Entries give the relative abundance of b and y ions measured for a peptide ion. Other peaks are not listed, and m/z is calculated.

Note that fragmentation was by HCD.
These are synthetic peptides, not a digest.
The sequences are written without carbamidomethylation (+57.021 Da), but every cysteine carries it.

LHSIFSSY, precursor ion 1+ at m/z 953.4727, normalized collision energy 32
182.081 3.1% = y1
251.150 100.0% = b2
269.113 6.2% = y2
338.182 90.6% = b3
356.145 3.1% = y3
451.266 14.9% = b4
503.214 3.4% = y4
598.335 12.6% = b5
616.298 0.9% = y5
685.367 4.9% = b6
703.330 0.8% = y6
772.399 2.7% = b7
840.389 7.4% = y7

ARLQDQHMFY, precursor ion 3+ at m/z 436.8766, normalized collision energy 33
182.081 81.1% = y1
228.146 5.6% = b2
329.150 7.0% = y2
341.230 4.7% = b3
425.220 83.7% = b7^2
469.288 3.5% = b4
490.740 9.5% = b8^2
584.315 42.3% = b5
712.374 100.0% = b6
849.433 27.1% = b7

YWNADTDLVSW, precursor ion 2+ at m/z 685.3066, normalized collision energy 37
205.097 100.0% = y1
292.129 76.4% = y2
350.150 18.7% = b2
464.193 7.0% = b3
535.230 4.7% = b4
650.257 4.3% = b5
866.332 5.5% = b7

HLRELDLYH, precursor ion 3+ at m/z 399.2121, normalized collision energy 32
156.077 100.0% = y1
204.129 2.1% = b3^2
251.150 5.3% = b2
268.651 4.4% = b4^2
319.140 8.9% = y2
325.193 2.7% = b5^2
382.706 69.4% = b6^2
407.251 1.0% = b3
432.224 2.2% = y3
439.248 10.8% = b7^2
473.243 1.8% = y7^2
520.780 1.9% = b8^2
529.785 10.3% = y8^2
536.294 1.1% = b4
547.251 3.3% = y4
649.378 1.4% = b5
660.335 0.9% = y5
764.405 42.8% = b6
877.489 13.0% = b7

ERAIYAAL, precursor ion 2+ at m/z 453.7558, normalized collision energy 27
132.102 57.1% = y1
203.139 31.6% = y2
274.176 1.7% = y3
286.151 1.3% = b2
317.171 2.5% = b5^2
352.690 6.2% = b6^2
357.188 1.2% = b3
388.208 1.5% = b7^2
437.239 1.1% = y4
470.272 9.1% = b4
633.336 24.2% = b5
704.373 91.6% = b6
775.410 100.0% = b7

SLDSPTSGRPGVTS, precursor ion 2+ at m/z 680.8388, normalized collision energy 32
106.050 1.4% = y1
201.123 61.3% = b2
207.098 13.1% = y2
306.166 0.3% = y3
316.150 47.2% = b3
337.185 1.4% = y7^2
363.187 0.3% = y4
403.182 16.5% = b4
431.225 1.0% = y9^2
451.222 0.3% = b9^2
460.240 14.6% = y5
479.751 53.8% = y10^2
500.235 1.4% = b5
523.267 6.6% = y11^2
528.259 0.8% = b11^2
577.794 0.6% = b12^2
601.283 1.2% = b6
616.341 3.1% = y6
628.318 1.4% = b13^2
673.363 19.9% = y7
688.315 0.7% = b7
760.395 27.2% = y8
861.442 26.6% = y9
901.437 8.7% = b9
958.495 100.0% = y10
1045.527 27.3% = y11
1055.512 2.4% = b11
1154.580 3.6% = b12
1160.554 37.2% = y12
1273.638 0.2% = y13

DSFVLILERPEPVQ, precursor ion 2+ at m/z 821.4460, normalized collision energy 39
147.076 49.2% = y1
203.066 14.7% = b2
246.145 11.1% = y2
343.198 47.2% = y3
350.135 71.6% = b3
449.203 45.9% = b4
472.240 1.9% = y4
562.287 24.9% = b5
569.293 20.9% = y5
675.371 5.9% = b6
725.394 35.6% = y6
788.455 1.8% = b7
854.437 50.1% = y7
967.521 100.0% = y8
1073.599 8.1% = b9
1080.605 86.2% = y9
1193.689 82.2% = y10
1292.757 10.6% = y11
1299.694 4.5% = b11

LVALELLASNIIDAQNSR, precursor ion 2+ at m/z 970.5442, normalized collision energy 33
175.119 9.2% = y1
213.160 30.9% = b2
262.151 6.6% = y2
284.197 48.1% = b3
376.194 14.3% = y3
397.281 15.3% = b4
504.252 13.6% = y4
526.324 34.7% = b5
575.290 67.7% = y5
639.408 33.9% = b6
690.317 39.2% = y6
752.492 9.8% = b7
803.401 37.3% = y7
823.529 6.9% = b8
916.485 20.8% = y8
1030.528 30.0% = y9
1117.560 79.1% = y10
1188.597 100.0% = y11
1301.681 54.1% = y12
1414.765 29.7% = y13
1543.807 14.3% = y14

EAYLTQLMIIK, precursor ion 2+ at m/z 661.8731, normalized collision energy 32
147.113 22.4% = y1
201.087 47.7% = b2
260.197 22.4% = y2
364.150 24.7% = b3
373.281 19.1% = y3
423.760 2.3% = y7^2
477.234 2.0% = b4
504.321 21.4% = y4
617.405 22.3% = y5
745.464 28.1% = y6
819.425 1.5% = b7
846.512 100.0% = y7
950.465 1.3% = b8
959.596 38.7% = y8
1122.659 16.3% = y9
1193.696 1.2% = y10

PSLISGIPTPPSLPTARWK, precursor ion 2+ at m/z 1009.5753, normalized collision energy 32
147.113 0.9% = y1
185.092 5.0% = b2
298.176 19.3% = b3
411.260 10.1% = b4
498.292 3.8% = b5
528.303 0.9% = y9^2
555.314 24.8% = b6
576.830 6.8% = y10^2
668.398 15.1% = b7
675.880 2.9% = y12^2
758.431 7.1% = y6
765.451 1.1% = b8
860.991 2.3% = y16^2
866.498 2.3% = b9
871.515 1.2% = y7
961.049 1.3% = y18^2
1055.600 2.7% = y9
1152.652 22.0% = y10
1253.700 2.3% = y11
1350.753 100.0% = y12
1463.837 2.6% = y13
1520.858 6.1% = y14
1607.890 9.3% = y15
1720.974 1.2% = y16

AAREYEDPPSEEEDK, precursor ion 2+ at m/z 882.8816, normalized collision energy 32
147.113 6.4% = y1
262.140 7.1% = y2
391.182 3.2% = y3
520.225 3.2% = y4
720.331 5.4% = b6
736.300 2.4% = y6
811.844 1.7% = y13^2
833.352 3.7% = y7
835.358 100.0% = b7
930.405 60.7% = y8
932.411 3.8% = b8
1045.432 2.1% = y9
1245.538 3.5% = b11
1374.581 2.4% = b12
1503.623 2.6% = b13
1618.650 3.7% = b14

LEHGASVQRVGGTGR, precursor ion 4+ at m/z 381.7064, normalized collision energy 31
232.140 9.6% = y2
382.211 13.4% = y12^3
415.733 100.0% = y8^2
427.897 15.7% = y13^3
447.231 15.1% = y5
465.267 37.8% = y9^2
508.783 31.8% = y10^2
544.302 22.7% = y11^2
572.813 69.8% = y12^2
595.283 16.3% = b6

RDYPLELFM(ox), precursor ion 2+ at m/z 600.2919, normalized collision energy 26
166.053 85.1% = y1
266.629 0.9% = b4^2
272.135 2.5% = b2
313.122 88.6% = y2
323.171 0.9% = b5^2
387.693 7.4% = b6^2
426.206 19.5% = y3
435.199 12.1% = b3
444.235 8.5% = b7^2
517.769 3.7% = b8^2
532.251 1.0% = b4
555.248 4.2% = y4
645.336 15.4% = b5
668.332 0.6% = y5
765.385 7.5% = y6
774.378 67.1% = b6
887.462 100.0% = b7
928.448 0.6% = y7
1034.531 69.5% = b8